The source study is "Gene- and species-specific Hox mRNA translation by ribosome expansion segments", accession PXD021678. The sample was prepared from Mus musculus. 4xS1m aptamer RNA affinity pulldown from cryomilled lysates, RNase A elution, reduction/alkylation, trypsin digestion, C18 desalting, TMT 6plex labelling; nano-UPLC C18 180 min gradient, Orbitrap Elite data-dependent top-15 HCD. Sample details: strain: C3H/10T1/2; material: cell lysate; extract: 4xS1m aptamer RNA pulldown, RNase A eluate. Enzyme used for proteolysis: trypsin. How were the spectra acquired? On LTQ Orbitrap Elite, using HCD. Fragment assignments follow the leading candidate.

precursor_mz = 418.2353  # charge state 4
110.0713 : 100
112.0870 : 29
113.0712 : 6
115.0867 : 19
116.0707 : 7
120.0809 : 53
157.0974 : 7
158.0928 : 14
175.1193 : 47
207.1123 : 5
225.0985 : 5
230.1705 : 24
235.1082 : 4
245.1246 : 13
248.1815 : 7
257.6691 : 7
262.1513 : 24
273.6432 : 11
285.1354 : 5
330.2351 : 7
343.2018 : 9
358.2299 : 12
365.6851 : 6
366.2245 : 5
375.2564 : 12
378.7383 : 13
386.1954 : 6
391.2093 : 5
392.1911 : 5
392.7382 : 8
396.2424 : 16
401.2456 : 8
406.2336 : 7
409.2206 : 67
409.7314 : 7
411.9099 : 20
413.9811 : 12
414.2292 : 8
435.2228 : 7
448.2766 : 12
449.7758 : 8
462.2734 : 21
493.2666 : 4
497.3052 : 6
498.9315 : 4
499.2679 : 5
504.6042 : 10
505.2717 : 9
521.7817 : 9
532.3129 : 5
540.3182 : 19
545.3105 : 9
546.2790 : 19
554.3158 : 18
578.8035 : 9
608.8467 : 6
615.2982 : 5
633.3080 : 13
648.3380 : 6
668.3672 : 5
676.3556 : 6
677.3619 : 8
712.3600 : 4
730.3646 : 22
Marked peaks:
* 175.1193 = y1 +R
* 262.1513 = y2 +S
* 409.2206 = y3 +F
* 546.2790 = y4 +H
* 273.6432 = y4²⁺
* 633.3080 = y5 +S
* 730.3646 = y6 +P
* 365.6851 = y6²⁺
* 493.2666 = y8²⁺ +VR
* 521.7817 = y9²⁺ +G
* 578.8035 = y10²⁺ +N
* 358.2299 = b1 +(tmt)-Q
* 257.6691 = b2²⁺ +R
* 343.2018 = b4²⁺ +NG
* 392.7382 = b5²⁺ +V
* 158.0928 = y1-NH3
* 245.1246 = y2-NH3
* 391.2093 = y3-H2O
* 392.1911 = y3-NH3
* 615.2982 = y5-H2O
* 712.3600 = y6-H2O
* 435.2228 = y7-NH3²⁺
* 648.3380 = y11-NH3²⁺
* 497.3052 = b2-NH3
* 668.3672 = b4-NH3
* 462.2734 = b6-NH3²⁺
* 554.3158 = b8-NH3²⁺
* 330.2351 = a1
* 413.9811 = parent-NH3⁴⁺
* 157.0974 = int(GV)
* 207.1123 = int(FS-CO)
* 225.0985 = int(SH)
* 235.1082 = int(FS)
* 285.1354 = int(HF)
* 110.0713 = Imm-H
* 112.0870 = Imm-R-NH3
* 120.0809 = Imm-F
* 230.1705 = whole tag
* 414.2292 = parent-NH3⁴⁺ M+1
ID: (tmt)-QRNGVRPSHFSR
Confidence: 99%
Chemical formula: C68[13C]4H117N26[15N]O19; Calculated monoisotopic mass: 1668.9124 Da; Precursor error: -0.2 ppm; Explained intensity: 73%; Backbone bonds with an ion: 11 of 11; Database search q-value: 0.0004; Protein match: Small ribosomal subunit protein eS19 (Rps19, Q9CZX8); Position in protein: 83-94; Taxon: Mus musculus; Order taken from the database: none